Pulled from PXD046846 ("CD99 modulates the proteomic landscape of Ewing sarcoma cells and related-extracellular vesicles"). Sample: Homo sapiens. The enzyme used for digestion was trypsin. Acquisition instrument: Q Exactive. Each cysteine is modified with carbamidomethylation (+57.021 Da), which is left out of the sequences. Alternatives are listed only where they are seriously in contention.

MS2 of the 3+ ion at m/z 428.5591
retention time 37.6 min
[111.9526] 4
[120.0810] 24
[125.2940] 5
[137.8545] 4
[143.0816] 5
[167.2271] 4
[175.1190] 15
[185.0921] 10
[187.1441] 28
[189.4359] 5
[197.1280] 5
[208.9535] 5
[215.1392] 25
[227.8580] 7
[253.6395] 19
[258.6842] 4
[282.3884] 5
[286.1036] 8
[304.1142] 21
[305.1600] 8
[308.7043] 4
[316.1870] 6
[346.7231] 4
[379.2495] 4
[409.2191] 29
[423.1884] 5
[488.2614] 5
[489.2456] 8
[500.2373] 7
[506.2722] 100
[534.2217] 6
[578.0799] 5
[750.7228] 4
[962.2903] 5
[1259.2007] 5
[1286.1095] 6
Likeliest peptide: TITSDFIPSFR, probability 0.99
Mods: none
Chemical formula: C59H90N14O18
Calculated mass: 1282.6558 Da
Precursor mass error: -0.2 ppm
Explained intensity: 76%
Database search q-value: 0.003
Protein: Complement C3 (C3, Q2UVX4)
Position in protein: 518-528
Species: Bos taurus
Residues the ladder does not order: T1-I2, S4-I7, S9-F10
Identified fragments:
imm. F	120.0810
y1	175.1190
int. PS	185.0921
a2	187.1441
b2-18	197.1280
b2	215.1392
y4^2	253.6395
int. TSD-18	286.1036
int. TSD	304.1142
y2-17	305.1600
b3	316.1870
y3	409.2191
y4-18	488.2614
y4-17	489.2456
b5-18	500.2373
y4	506.2722